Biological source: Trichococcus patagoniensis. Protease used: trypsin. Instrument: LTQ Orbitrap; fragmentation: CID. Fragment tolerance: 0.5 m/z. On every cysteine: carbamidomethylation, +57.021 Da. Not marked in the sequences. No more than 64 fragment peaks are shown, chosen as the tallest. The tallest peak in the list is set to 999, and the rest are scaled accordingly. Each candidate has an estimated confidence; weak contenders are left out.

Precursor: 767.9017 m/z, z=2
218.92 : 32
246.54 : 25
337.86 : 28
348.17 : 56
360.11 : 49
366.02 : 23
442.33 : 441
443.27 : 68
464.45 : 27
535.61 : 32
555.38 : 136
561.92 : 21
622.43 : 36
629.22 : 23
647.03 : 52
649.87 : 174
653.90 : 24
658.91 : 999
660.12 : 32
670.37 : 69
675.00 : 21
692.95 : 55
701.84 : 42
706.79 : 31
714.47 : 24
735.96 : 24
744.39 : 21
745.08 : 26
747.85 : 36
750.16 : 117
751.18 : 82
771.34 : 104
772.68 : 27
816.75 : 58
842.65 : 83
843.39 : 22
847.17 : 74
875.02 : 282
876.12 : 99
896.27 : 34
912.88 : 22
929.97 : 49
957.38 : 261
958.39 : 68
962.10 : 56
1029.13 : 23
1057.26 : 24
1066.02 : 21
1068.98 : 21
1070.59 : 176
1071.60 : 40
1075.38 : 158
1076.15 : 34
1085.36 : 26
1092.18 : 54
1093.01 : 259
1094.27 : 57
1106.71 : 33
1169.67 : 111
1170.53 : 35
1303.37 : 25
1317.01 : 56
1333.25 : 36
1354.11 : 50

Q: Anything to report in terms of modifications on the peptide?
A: Yes; dioxidation on W1.

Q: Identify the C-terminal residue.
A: R = arginine.

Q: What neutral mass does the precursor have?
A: By the relation M = (m/z − 1.00728) × 2, M is 1533.789 Da.

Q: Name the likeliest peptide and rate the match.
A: W[Dioxidation]FVIDATDIPLGR
Confidence: 90%

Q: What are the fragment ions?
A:
- 348.17: b2-H2O
- 366.02: b2
- 442.33: y4
- 443.27: y4 M+1
- 555.38: y5
- 649.87: y12-H2O++
- 658.91: y12++
- 670.37: y6
- 771.34: y7
- 842.65: y8
- 957.38: y9
- 958.39: y9 M+1
- 1070.59: y10
- 1071.60: y10 M+1
- 1075.38: b9-H2O
- 1169.67: y11
- 1170.53: y11 M+1

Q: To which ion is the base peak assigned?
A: The ion y12++ gives the peak at m/z 658.91; it corresponds to the last 12 residues (FVIDATDIPLGR), charge 2+.

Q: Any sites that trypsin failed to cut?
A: None were missed.